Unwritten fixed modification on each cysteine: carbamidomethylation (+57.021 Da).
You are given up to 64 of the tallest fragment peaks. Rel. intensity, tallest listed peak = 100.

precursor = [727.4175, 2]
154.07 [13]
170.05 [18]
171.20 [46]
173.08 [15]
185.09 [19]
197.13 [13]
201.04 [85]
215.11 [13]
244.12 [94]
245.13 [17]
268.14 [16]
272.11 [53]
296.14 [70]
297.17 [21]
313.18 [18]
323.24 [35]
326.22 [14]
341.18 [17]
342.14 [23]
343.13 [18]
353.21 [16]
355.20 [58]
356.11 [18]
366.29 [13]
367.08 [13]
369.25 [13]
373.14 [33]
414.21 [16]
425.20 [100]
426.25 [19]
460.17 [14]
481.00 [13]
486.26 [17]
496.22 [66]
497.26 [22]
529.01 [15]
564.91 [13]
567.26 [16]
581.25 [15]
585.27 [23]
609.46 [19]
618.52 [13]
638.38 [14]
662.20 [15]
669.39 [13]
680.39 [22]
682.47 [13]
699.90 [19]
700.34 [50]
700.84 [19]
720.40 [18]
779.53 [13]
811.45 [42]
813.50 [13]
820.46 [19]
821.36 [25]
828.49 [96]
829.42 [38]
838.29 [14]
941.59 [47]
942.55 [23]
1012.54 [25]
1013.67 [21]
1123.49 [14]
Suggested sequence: QIAEAIQTILEPK
How sure: 99%
Other candidates: -
Molecular formula: C65H112N16O21
Matched intensity: 49%
Bonds covered: 8 of 12
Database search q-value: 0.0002
Protein match: GTP cyclohydrolase 1 (folE, Q117H2)
Species: Trichodesmium erythraeum
Measured neutral mass: 1452.820 Da
Order not fixed by the main ion series: Q1-A3, T8-I9, P12-K13
Fragment ions: y2 244.12 | b3-NH3 296.14 | b3 313.18 | y3-H2O 355.20 | y3 373.14 | a4 414.21 | b4-NH3 425.20 | b4-NH3 isotope 426.25 | y4 486.26 | b5-NH3 496.22 | b5-NH3 isotope 497.26 | y6 700.34 | y7-NH3 811.45 | y7 828.49 | y7 isotope 829.42 | b8-NH3 838.29 | y8 941.59 | y8 isotope 942.55 | y9 1012.54

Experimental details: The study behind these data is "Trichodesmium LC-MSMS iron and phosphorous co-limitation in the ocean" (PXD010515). The sample was sourced from Trichodesmium erythraeum IMS101. Sample details: strain: IMS101. Digested with trypsin. Run on Orbitrap Fusion. Fragment masses are of low resolution, good to about 0.5 m/z.